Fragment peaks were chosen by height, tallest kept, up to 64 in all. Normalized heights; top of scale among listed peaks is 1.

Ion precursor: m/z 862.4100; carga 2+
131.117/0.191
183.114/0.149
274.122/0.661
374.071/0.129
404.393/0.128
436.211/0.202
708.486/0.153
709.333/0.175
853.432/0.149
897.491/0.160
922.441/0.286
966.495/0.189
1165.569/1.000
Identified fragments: y4 436.211 | y6 709.333 | y8 922.441 | y11 1165.569 | b2 274.122
Top candidate: LC(+57.02)EGVGSVNVC(+71.04)VSSSR, probability 40%

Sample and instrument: The protease used was trypsin. Data acquired on Q Exactive.